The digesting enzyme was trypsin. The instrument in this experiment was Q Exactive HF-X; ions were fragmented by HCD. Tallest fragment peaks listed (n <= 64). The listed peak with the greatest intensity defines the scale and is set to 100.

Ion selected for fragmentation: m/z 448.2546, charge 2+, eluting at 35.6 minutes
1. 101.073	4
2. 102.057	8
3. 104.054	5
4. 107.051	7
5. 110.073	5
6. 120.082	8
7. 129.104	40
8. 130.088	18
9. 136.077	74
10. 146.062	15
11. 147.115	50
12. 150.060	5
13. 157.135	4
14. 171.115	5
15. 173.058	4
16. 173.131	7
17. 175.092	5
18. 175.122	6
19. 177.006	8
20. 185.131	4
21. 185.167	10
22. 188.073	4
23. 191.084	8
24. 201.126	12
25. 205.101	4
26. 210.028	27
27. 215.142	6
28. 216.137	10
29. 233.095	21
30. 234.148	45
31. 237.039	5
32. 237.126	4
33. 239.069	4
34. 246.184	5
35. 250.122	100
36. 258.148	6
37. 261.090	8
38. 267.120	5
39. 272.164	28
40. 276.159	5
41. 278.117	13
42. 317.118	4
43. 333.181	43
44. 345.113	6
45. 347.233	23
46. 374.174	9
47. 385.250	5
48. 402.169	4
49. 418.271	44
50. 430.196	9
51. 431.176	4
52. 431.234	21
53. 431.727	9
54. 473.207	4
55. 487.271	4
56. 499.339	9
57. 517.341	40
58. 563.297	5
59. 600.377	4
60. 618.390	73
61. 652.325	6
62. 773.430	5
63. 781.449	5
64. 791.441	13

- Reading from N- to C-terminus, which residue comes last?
  Lysine (K).

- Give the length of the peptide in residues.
  Length: 8 residues.

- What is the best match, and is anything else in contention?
  1) NYTVALSK, probability 0.99

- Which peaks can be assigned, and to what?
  [(129.104, "y1-H2O"), (130.088, "y1-NH3"), (136.077, "Y immonium"), (147.115, "y1"), (157.135, "AL-CO internal"), (171.115, "VA internal"), (185.131, "AL internal"), (201.126, "y4-NH3(2+)"), (216.137, "y2-H2O"), (234.148, "y2"), (250.122, "a2"), (261.090, "b2-NH3"), (272.164, "TVA internal"), (278.117, "b2"), (347.233, "y3"), (385.250, "TVAL internal"), (418.271, "y4"), (517.341, "y5"), (600.377, "y6-H2O"), (618.390, "y6"), (781.449, "y7")]